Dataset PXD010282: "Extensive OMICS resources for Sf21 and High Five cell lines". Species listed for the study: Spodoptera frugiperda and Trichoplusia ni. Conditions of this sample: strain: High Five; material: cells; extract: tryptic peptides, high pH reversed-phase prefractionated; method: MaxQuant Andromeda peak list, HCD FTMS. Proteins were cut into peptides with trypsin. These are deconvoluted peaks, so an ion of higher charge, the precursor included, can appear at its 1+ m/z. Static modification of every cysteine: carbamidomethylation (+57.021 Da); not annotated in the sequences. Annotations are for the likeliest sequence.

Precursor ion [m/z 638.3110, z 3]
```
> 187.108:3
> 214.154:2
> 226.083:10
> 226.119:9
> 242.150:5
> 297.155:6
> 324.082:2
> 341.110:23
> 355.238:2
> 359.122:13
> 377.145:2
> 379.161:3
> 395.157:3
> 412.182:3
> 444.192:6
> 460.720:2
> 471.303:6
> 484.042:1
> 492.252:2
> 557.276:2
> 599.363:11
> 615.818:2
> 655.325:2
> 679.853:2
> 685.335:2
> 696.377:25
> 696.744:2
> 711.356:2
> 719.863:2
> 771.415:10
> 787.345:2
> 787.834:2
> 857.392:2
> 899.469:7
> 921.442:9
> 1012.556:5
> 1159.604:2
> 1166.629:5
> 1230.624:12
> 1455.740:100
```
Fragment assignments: 471.303: y4, 599.363: y5, 771.415: y7, 899.469: y8, 1012.556: y9, 1159.604: y10, 1230.624: y11, 615.818: y11^2, 679.853: y12^2, 1455.740: y13, 359.122: b3, 696.377: y6-18, 1166.629: y11-64, 719.863: y13-17^2, 226.083: b2-18, 341.110: b3-18, 214.154: internal-LQ-28, 226.119: internal-PQ, 242.150: internal-LQ, 297.155: internal-PQA, 412.182: internal-DQPA, 444.192: internal-PQAM(ox), 557.276: internal-PQAM(ox)L, 685.335: internal-PQAM(ox)LQ
Potential peptides:
1) ENDVPQAM(ox)LQGDQPARK | 0.99
Molecular formula: C78H129N25O29S; Precursor mass error: +0.2 ppm; Intensity explained: 87%; Bond coverage: 10 of 16; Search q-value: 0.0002